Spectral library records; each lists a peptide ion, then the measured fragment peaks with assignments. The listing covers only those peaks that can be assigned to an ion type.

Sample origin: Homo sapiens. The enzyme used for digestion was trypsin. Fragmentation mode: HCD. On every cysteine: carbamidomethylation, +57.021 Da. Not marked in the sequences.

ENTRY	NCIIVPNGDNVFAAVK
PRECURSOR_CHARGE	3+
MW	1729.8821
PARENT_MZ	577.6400
# m/z (Th),I(rel) %,label
120.0812,85,immonium F
129.1026,39,y1-H2O+
130.0866,24,y1-NH3+
133.0433,23,immonium C(cam)
147.1130,50,y1+
172.0720,13,int(NG)
199.1807,17,int(II-CO)
212.1033,33,int(PN)
227.1757,14,int(II)
246.1814,19,y2+
269.1251,10,int(PNG)
274.1220,6,int(CI)
275.0811,92,b2+
290.1501,20,int(FAA)
317.2194,18,y3+
384.1515,16,int(PNGD)
387.2065,5,int(CII)
388.1659,100,b3+
498.1966,12,int(PNGDN)
501.2505,64,b4+
535.3245,59,y5+
597.2641,10,int(PNGDNV)
600.3198,24,b5+
720.3926,7,y14-NH3++
748.4365,18,y7+
920.4849,24,y9+
1017.4991,8,y10-NH3+
1034.5259,14,y10+
1114.5623,5,y11-NH3+
1115.5740,5,y11-NH3+ isotope
Confidence: high, 90%